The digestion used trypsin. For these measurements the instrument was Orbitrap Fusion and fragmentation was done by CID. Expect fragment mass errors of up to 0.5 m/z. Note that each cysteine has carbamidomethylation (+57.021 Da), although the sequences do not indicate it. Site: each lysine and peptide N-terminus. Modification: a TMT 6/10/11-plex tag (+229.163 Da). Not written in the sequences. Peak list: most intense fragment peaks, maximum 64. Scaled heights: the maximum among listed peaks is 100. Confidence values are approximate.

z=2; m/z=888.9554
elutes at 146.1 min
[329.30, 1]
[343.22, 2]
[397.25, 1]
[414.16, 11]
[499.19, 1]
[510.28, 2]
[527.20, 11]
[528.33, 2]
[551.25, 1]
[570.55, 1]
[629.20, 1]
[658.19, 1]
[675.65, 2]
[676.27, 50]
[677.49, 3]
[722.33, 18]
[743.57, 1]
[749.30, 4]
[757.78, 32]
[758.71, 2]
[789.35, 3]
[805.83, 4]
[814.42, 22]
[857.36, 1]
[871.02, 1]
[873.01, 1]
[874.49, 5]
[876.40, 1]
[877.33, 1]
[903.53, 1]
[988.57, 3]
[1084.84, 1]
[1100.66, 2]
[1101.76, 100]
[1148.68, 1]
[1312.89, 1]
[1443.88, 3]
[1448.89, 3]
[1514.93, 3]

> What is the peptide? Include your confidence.
  VAQTGGMNIPNMALM (almost certain, 99%)

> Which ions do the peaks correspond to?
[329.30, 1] none
[343.22, 2] none
[397.25, 1] none
[414.16, 11] none
[499.19, 1] none
[510.28, 2] none
[527.20, 11] none
[528.33, 2] none
[551.25, 1] none
[570.55, 1] none
[629.20, 1] none
[658.19, 1] none
[675.65, 2] none
[676.27, 50] y6
[677.49, 3] none
[722.33, 18] none
[743.57, 1] none
[749.30, 4] none
[757.78, 32] none
[758.71, 2] none
[789.35, 3] y7
[805.83, 4] none
[814.42, 22] none
[857.36, 1] none
[871.02, 1] none
[873.01, 1] none
[874.49, 5] b7
[876.40, 1] none
[877.33, 1] none
[903.53, 1] none
[988.57, 3] b8
[1084.84, 1] none
[1100.66, 2] none
[1101.76, 100] b9
[1148.68, 1] none
[1312.89, 1] none
[1443.88, 3] b12
[1448.89, 3] y14
[1514.93, 3] b13